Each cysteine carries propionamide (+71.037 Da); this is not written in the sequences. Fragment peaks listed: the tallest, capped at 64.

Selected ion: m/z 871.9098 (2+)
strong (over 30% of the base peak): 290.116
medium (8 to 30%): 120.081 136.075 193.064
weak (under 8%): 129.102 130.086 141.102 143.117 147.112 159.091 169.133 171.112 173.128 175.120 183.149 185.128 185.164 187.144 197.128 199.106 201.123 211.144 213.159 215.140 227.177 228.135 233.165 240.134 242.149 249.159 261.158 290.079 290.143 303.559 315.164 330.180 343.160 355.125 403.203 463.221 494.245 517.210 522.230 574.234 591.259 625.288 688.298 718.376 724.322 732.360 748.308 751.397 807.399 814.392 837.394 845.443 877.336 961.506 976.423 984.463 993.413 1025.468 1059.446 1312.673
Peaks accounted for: {"y1": 193.064, "y2": 290.116, "y3": 403.203, "b5": 522.230, "b7-NH3": 748.308, "b8-NH3": 877.336, "b9-NH3": 976.423, "a5": 494.245, "int. GI-CO": 143.117, "int. GI": 171.112, "int. LS-CO": 173.128, "int. LP-CO": 183.149, "int. LS": 201.123, "int. LP": 211.144, "int. FL-CO": 233.165, "int. FL": 261.158, "int. NEV": 343.160, "int. YGIE": 463.221, "imm. F": 120.081, "imm. Y": 136.075}
Best match: GMYGIENEVFLSLPC (strong, 90%)
Mods: only the fixed ones
Chemical formula: C78H119N17O24S2
Monoisotopic mass: 1741.8055 Da
Precursor error: -0.3 ppm
Bonds covered: 4 of 14
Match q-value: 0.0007
Measured neutral mass: 1741.805 Da

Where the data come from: The sample material stems from Bos taurus. Experimental condition: strain: German Holstein; material: kidney cortex and medulla; medium: total mixed ration, 15% crude protein. The digestion used trypsin. Note that the instrument was Q Exactive HF.